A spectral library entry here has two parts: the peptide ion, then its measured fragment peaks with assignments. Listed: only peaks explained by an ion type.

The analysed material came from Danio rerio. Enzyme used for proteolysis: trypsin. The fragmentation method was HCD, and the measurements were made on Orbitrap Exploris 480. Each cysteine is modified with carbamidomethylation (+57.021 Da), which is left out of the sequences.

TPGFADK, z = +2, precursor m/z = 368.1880
120.081 293 imm(F)
127.087 80 internal PG-CO
129.102 320 y1-H2O
130.086 228 y1-NH3
147.113 339 y1
155.082 150 internal PG
171.113 264 a2
177.103 65 internal GF-CO
199.108 82 b2
205.097 91 internal GF
262.140 184 y2
302.151 111 internal PGF
317.664 999 y6++
333.177 225 y3
373.188 73 internal PGFA
391.159 46 internal GFAD
480.246 185 y4
488.215 216 internal PGFAD
537.267 892 y5
634.319 360 y6
Chance of being right: 99%

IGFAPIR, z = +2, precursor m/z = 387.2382
120.081 358 imm(F)
143.118 116 a2
171.113 142 b2
175.119 231 y1
183.150 174 internal PI-CO
205.099 33 internal GF
211.143 92 internal PI
271.177 40 y2-NH3
288.204 54 y2
368.230 128 y3-NH3
385.257 248 y3
456.295 186 y4
603.362 307 y5
660.383 999 y6
Chance of being right: 99%

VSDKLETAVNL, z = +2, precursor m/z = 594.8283
132.102 284 y1
187.109 373 b2
229.118 999 y2-NH3
246.145 560 y2
543.317 221 b5
672.359 262 b6
773.399 214 b7
826.433 330 b8-H2O
844.444 805 b8
943.502 206 b9
Chance of being right: 99%

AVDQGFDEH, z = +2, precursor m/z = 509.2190
110.071 217 imm(H)
120.081 863 imm(F)
143.118 999 a2
156.077 416 y1
171.113 273 b2
267.109 172 y2-H2O
285.120 115 y2
400.148 161 y3
547.213 68 y4
604.235 327 y5
715.269 159 y6-NH3
847.322 354 y7
Chance of being right: 99%

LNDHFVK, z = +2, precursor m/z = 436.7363
110.071 610 imm(H)
120.081 297 imm(F)
129.102 752 y1-H2O
130.086 528 y1-NH3
147.113 725 y1
367.136 289 internal NDH
380.194 203 y6++
393.252 297 y3
400.161 293 internal DHF
480.223 167 b4
514.205 450 internal NDHF
530.310 304 y4
599.295 166 a5
627.295 289 b5
645.337 370 y5
742.354 236 y6-NH3
759.379 999 y6
Chance of being right: 99%